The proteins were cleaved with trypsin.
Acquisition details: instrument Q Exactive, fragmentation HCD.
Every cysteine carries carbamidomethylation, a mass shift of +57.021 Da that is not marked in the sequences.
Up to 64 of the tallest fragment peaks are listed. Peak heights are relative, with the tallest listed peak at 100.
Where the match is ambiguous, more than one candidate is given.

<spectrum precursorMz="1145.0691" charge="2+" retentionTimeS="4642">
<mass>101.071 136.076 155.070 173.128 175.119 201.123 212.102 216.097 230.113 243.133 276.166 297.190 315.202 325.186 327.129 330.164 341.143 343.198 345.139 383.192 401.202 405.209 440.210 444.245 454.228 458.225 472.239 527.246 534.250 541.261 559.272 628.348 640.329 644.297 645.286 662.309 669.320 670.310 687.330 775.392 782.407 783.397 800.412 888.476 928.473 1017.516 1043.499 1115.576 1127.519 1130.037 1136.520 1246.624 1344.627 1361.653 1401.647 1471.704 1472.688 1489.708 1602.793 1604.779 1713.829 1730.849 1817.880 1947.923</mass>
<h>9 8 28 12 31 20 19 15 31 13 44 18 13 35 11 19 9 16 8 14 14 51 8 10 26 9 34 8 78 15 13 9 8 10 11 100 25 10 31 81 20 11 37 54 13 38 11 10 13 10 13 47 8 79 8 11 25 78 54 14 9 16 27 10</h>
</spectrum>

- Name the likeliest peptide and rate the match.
  AASLESQLQDTQELLQEETR - near certain

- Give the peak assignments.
  immonium Q 101.071, int(SL-CO) 173.128, y(1) 175.119, int(SL) 201.123, b(3)-H2O 212.102, int(SQ) 216.097, b(3) 230.113, int(LE) 243.133, y(2) 276.166, a(4) 315.202, b(4)-H2O 325.186, int(ESQ-H2O) 327.129, int(SLE) 330.164, b(4) 343.198, int(ESQ) 345.139, int(ASLE) 401.202, y(3) 405.209, a(5) 444.245, b(5)-H2O 454.228, int(LESQ) 458.225, b(5) 472.239, y(4) 534.250, b(6)-H2O 541.261, b(6) 559.272, y(5)-H2O 644.297, y(5)-NH3 645.286, y(5) 662.309, b(7)-H2O 669.320, b(7) 687.330, y(6) 775.392, b(8)-H2O 782.407, b(8) 800.412, y(7) 888.476, b(9) 928.473, y(8) 1017.516, b(10) 1043.499, b(11)-NH3 1127.519, y(10) 1246.624, y(11)-NH3 1344.627, y(11) 1361.653, b(13) 1401.647, y(12)-H2O 1471.704, y(12)-NH3 1472.688, y(12) 1489.708, y(13) 1602.793, y(14)-NH3 1713.829, y(14) 1730.849, y(15) 1817.880